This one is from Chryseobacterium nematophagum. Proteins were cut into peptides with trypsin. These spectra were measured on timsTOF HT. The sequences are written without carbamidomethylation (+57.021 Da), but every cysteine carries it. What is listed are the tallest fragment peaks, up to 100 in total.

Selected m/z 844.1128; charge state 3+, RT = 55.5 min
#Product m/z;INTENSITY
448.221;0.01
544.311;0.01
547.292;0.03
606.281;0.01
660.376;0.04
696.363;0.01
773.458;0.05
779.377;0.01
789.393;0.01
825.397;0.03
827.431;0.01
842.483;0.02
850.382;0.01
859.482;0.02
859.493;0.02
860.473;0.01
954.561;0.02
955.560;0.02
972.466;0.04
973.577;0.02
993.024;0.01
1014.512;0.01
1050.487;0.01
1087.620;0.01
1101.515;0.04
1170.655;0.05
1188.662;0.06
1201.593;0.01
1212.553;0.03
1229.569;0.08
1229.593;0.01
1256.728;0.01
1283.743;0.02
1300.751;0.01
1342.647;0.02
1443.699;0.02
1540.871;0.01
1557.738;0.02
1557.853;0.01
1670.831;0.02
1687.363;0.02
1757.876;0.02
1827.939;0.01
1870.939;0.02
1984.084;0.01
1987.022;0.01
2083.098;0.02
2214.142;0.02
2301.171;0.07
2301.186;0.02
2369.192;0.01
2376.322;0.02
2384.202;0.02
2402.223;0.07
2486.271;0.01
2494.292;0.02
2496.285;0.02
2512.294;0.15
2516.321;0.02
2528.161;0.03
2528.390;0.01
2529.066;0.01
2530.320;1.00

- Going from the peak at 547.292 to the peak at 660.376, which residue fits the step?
  The residue mass of leucine or isoleucine (L/I) is 113.084, which matches the gap of 113.084.

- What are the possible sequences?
  KTSMVLLSLNTLQEFEEYKEK (confidence 0.99)

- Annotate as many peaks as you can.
  696.363: y(5), 825.397: y(6), 972.466: y(7), 1101.515: y(8), 1229.569: y(9), 1342.647: y(10), 1443.699: y(11), 1557.738: y(12), 779.377: y(12)^2+, 1670.831: y(13), 1757.876: y(14), 1870.939: y(15), 2083.098: y(17), 2214.142: y(18), 2301.171: y(19), 2402.223: y(20), 448.221: b(4), 547.292: b(5), 660.376: b(6), 773.458: b(7), 973.577: b(9), 1087.620: b(10), 544.311: b(10)^2+, 1188.662: b(11), 2384.202: b(20), 1212.553: y(9)-NH3, 606.281: y(9)-H2O^2+, 842.483: b(8)-H2O, 955.560: b(9)-H2O, 1170.655: b(11)-H2O, 1283.743: b(12)-H2O, 2530.320: parent

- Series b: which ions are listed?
  b4, b5, b6, b7, b9, b10, b11 and b20.